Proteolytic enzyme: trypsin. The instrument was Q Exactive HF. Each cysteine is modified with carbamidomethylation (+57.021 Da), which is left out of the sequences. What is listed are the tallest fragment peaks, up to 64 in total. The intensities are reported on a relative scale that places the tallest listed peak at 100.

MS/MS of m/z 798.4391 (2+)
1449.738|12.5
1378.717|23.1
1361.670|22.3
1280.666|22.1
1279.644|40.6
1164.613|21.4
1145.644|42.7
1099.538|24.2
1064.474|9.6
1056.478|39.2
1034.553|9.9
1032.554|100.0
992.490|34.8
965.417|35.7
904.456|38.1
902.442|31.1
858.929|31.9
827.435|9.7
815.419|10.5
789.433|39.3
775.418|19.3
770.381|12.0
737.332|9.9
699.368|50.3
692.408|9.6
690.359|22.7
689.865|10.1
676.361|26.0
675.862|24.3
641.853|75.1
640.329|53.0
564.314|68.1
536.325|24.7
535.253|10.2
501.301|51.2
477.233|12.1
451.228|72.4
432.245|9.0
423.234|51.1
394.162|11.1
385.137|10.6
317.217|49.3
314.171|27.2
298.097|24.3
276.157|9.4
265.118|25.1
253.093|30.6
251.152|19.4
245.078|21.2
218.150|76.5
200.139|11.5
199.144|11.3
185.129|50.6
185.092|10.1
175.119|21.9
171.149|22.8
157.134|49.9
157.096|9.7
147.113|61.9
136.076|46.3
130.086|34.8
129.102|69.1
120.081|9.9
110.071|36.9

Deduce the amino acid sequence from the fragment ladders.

Neutral precursor mass: 1594.864 Da, from m/z 798.4391 at charge 2+.

y series, C-terminal residue first, counted from water plus a proton (19.018):
y1 147.113: +128.095 = K
y2 218.150: +71.037 = A
y3 317.217: +99.067 = V
y4 432.245: +115.028 = D
y(n) 775.418: +343.173 = a gap (residues unknown)
y(n) 904.456: +129.038 = E
y(n) 1032.554: +128.098 = K
y(n) 1145.644: +113.090 = L/I
Last y -> MH+ (whole peptide): 450.23 = a gap (residues unknown)

Take a proton (1.007) as the start and read the b series from the N-terminus:
b2 199.144: +198.137 = perhaps V + V
b3 314.171: +115.027 = D
b4 451.228: +137.057 = H
b5 564.314: +113.086 = L/I
b6 692.408: +128.094 = K
b(n) 1279.644: +587.236 = a gap (residues unknown)
b(n) 1378.717: +99.073 = V
Going from the last b ion to the whole peptide (MH+ minus water): 199.14 = a gap that could be A + K

Sequence with mass gaps: (198.137 Da)DHLKE(343.173 Da)DVAK. I and L are not distinguished.

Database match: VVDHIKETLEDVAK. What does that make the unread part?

198.137: VV, 198.137 by calculation
343.173: TLE, 343.174 by calculation
Calculated mass 1594.857 Da; observed 1594.864 Da.

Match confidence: high
Explained peaks:
- immonium H, 110.07
- y1-H2O+, 129.10
- y1-NH3+, 130.09
- y1+, 147.11
- a2+, 171.15
- b2+, 199.14
- y2-H2O+, 200.14
- y2+, 218.15
- internal ED, 245.08
- internal HI, 251.15
- internal DH, 253.09
- b3+, 314.17
- y3+, 317.22
- a4+, 423.23
- y4+, 432.25
- b4+, 451.23
- b5+, 564.31
- b11++, 640.33
- y11++, 641.85
- b12++, 689.87
- y12-H2O++, 690.36
- b6+, 692.41
- y12++, 699.37
- y7+, 775.42
- precursor-H2O++, 789.43
- y8+, 904.46
- y9+, 1032.55
- y10+, 1145.64
- b11+, 1279.64
- b12+, 1378.72